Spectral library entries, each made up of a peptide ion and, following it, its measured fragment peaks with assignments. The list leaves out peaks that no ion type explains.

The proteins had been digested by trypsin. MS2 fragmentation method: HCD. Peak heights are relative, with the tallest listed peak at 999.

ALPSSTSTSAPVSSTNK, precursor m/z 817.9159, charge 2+
147.112 108 y1
536.266 347 y5
725.854 999 y15++
732.385 607 y7
991.499 205 y10
1078.540 227 y11
1266.608 193 y13
1353.636 187 y14
Confidence: very strong

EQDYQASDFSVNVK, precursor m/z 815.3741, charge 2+
136.075 287 immonium Y
240.097 667 b2-H2O
246.185 132 y2
292.129 137 internal YQ
355.127 861 b3-H2O
360.222 364 y3
373.134 156 b3
407.157 170 internal QDY
518.193 207 b4-H2O
546.320 179 y5
693.387 217 y6
895.446 666 y8
966.487 999 y9
1077.512 346 y10-NH3
1094.553 399 y10
1257.604 231 y11
1372.640 370 y12
Confidence: very strong

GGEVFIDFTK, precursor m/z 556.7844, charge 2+
84.044 52 immonium E-H2O
86.095 200 immonium L/I
87.055 52 a2
102.054 160 immonium E
115.049 265 b2
120.079 186 immonium F
129.101 113 y1-H2O
147.113 88 y1
187.072 79 internal GE
244.092 652 b3
248.160 120 y2
315.165 148 a4
343.162 79 b4
376.184 130 internal EVF
395.228 155 y3
510.256 254 y4
623.343 378 y5
770.408 999 y6
869.474 311 y7
Confidence: very strong